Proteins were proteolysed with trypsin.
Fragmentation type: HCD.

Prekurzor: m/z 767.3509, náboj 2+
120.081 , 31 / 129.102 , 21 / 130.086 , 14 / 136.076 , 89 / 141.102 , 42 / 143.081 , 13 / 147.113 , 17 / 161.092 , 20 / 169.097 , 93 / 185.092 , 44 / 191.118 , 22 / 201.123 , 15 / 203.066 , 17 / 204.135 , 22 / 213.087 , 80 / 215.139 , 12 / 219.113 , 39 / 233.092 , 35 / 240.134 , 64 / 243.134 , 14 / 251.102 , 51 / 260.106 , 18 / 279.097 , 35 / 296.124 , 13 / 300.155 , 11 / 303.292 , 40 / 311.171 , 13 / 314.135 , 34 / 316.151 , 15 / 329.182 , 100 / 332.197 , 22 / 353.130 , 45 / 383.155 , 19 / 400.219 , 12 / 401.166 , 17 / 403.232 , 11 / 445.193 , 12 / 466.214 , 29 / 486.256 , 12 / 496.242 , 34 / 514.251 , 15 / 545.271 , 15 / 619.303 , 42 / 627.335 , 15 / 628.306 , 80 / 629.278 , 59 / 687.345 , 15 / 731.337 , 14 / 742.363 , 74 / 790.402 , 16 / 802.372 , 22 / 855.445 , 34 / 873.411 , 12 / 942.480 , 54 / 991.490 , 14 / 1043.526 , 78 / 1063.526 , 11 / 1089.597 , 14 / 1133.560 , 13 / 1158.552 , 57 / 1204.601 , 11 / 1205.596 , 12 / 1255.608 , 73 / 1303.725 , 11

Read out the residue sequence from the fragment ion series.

A precursor at m/z 767.3509 with charge 2+ means a neutral mass of 1532.687 Da.

y ions in order from the C-terminus, measured from water plus a proton (19.018):
y1 147.113: +128.095 = K
y2 204.135: +57.022 = G
y3 353.130: +148.995 = C(+45.99)
y4 466.214: +113.084 = L/I
y5 629.278: +163.064 = Y
y6 742.363: +113.085 = L/I
y7 855.445: +113.082 = L/I
y8 942.480: +87.035 = S
y9 1043.526: +101.046 = T
y10 1158.552: +115.026 = D
y11 1255.608: +97.056 = P
How far from the last y ion to MH+? 278.09 = a gap (could be D + Y, or M + M(+15.99), in either order)

What the steps support is <278.09>PDTSLLYLC(+45.99)GK; they leave the rest open. L stands for leucine or isoleucine, which have the same mass.

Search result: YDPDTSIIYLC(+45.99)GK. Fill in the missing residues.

YD accounts for the 278.09 gap (calc. 278.090).
Peptide mass: 1532.689 Da (calculated).

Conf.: very high, 99%
Fragment ions: 147.113 = y1 +K, 204.135 = y2 +G, 353.130 = y3 +C(+45.99), 466.214 = y4 +L, 629.278 = y5 +Y, 742.363 = y6 +I, 855.445 = y7 +I, 942.480 = y8 +S, 1043.526 = y9 +T, 1158.552 = y10 +D, 1255.608 = y11 +P, 628.306 = y11 2+, 279.097 = b2 +YD, 129.102 = y1-H2O, 130.086 = y1-NH3, 619.303 = y11-H2O 2+, 251.102 = a2, 185.092 = internal DP-CO, 201.123 = internal SI, 213.087 = internal DP, 296.124 = internal PDT-H2O, 314.135 = internal PDT, 401.166 = internal PDTS, 514.251 = internal PDTSI, 627.335 = internal PDTSII, 136.076 = imm(Y)